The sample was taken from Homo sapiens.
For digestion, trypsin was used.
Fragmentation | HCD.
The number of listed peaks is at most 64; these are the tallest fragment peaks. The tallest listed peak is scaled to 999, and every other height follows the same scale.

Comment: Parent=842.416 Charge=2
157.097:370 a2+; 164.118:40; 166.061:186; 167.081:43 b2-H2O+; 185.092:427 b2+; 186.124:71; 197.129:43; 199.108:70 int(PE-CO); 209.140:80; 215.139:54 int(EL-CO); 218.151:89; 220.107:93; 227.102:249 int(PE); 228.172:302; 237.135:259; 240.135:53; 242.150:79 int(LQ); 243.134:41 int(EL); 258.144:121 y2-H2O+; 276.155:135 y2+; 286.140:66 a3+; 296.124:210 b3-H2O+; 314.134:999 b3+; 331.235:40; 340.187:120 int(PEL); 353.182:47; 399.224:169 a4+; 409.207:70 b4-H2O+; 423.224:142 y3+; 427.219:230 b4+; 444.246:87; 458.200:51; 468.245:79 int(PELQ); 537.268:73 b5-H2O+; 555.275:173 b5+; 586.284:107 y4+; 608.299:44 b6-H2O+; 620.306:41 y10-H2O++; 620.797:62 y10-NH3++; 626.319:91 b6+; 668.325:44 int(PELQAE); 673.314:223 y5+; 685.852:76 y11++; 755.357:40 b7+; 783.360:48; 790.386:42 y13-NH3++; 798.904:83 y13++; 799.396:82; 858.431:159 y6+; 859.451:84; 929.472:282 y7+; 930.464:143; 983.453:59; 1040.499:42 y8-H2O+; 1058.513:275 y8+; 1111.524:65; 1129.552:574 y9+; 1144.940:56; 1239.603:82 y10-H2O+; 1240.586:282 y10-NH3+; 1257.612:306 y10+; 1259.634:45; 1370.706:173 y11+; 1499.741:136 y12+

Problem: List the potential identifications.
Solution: {"SPELQAEAK[Carbamidomethyl]SYFEK": 0.90}

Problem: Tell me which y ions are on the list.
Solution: y2, y3, y4, y5, y6, y7, y8, y9, y10, y11, y12 and y13.

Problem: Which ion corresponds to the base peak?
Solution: m/z 314.134 corresponds to b3+, i.e. the first 3 residues (SPE), charge 1+.

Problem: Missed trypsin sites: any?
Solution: The peptide contains none.